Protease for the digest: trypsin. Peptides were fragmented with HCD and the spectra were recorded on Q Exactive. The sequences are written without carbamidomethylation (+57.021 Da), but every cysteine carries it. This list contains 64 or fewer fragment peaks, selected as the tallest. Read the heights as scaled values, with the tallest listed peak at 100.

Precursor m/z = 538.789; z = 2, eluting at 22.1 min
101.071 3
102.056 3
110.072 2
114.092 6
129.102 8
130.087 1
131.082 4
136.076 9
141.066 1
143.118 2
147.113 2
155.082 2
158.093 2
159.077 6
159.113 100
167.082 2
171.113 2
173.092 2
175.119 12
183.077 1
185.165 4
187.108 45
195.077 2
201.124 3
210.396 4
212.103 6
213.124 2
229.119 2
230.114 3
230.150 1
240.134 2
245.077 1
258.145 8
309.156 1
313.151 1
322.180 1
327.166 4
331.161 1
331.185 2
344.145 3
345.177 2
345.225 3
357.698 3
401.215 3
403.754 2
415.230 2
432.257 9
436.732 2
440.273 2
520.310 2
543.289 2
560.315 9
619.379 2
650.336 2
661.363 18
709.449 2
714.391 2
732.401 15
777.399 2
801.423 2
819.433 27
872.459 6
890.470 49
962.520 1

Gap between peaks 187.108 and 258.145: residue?
The gap comes to 71.037. The residue that fits is alanine (A), residue mass 71.037.

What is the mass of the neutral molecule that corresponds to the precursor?
1075.563 Da, which is the difference m/z − 1.00728 multiplied by 2.

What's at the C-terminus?
R, that is, arginine.

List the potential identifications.
SVASATQSGIR (confidence 0.99)

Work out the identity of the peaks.
imm. Q	101.071
int(AS-CO)	131.082
int(AS-H2O)	141.066
int(VA-CO)	143.118
int(AT-H2O)	155.082
y1-NH3	158.093
int(AS)	159.077
a2	159.113
int(VA)	171.113
int(AT)	173.092
y1	175.119
b2	187.108
int(TQ-H2O)	212.103
int(TQ)	230.114
a3	230.150
b3-H2O	240.134
b3	258.145
y6-H2O²⁺	322.180
b4-H2O	327.166
int(ASAT)	331.161
y6²⁺	331.185
b4	345.177
y3	345.225
y7-H2O²⁺	357.698
y8-H2O²⁺	401.215
y4-NH3	415.230
y4	432.257
y9-H2O²⁺	436.732
y5-NH3	543.289
y5	560.315
y6	661.363
y7-H2O	714.391
y7	732.401
y8-H2O	801.423
y8	819.433
y9-H2O	872.459
y9	890.470

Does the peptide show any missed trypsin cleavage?
None present.

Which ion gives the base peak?
The peak at m/z 159.113 comes from a2, that is, the first 2 residues (SV), charge 1+, minus CO.

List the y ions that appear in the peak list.
y1, y3, y4, y5, y6, y7, y8 and y9.